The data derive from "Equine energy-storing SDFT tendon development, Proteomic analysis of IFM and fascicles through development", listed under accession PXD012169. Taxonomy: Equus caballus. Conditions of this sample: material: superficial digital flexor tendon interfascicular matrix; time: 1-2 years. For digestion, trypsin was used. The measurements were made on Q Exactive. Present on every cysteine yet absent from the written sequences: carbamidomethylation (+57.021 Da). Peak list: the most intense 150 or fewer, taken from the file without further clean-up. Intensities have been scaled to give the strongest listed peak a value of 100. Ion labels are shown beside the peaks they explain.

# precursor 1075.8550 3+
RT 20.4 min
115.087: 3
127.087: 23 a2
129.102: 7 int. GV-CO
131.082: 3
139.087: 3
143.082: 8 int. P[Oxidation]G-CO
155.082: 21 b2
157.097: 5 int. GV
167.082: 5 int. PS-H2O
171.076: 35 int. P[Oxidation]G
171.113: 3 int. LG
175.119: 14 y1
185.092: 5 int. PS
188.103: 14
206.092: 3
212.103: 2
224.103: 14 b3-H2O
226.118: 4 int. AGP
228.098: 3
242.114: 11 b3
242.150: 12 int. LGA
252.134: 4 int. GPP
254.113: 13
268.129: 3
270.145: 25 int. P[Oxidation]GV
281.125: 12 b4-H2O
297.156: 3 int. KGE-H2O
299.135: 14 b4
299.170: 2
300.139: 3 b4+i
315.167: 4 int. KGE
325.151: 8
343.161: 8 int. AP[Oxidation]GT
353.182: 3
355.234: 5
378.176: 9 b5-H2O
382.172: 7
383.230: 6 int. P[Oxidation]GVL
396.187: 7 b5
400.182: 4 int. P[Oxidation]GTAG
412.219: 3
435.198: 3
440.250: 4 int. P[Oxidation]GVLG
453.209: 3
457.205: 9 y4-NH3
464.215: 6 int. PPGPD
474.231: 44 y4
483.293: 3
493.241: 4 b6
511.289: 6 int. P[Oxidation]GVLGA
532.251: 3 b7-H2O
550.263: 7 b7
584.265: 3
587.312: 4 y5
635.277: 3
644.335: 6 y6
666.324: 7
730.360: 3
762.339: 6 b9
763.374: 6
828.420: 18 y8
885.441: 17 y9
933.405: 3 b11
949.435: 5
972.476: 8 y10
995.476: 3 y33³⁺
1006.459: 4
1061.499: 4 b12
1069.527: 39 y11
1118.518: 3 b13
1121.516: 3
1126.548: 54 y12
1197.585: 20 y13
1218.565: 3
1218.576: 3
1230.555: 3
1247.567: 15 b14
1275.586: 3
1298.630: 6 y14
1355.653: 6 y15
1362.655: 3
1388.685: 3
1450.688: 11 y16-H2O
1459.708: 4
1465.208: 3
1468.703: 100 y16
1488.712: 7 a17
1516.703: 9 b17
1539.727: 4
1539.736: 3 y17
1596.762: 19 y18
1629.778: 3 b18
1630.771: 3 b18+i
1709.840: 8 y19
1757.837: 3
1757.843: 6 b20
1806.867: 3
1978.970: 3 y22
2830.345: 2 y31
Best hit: GPSGPPGPDGNKGEP[Oxidation]GVLGAP[Oxidation]GTAGPSGPSGLP[Oxidation]GER (prob. 0.70); else anything else (prob. 0.30)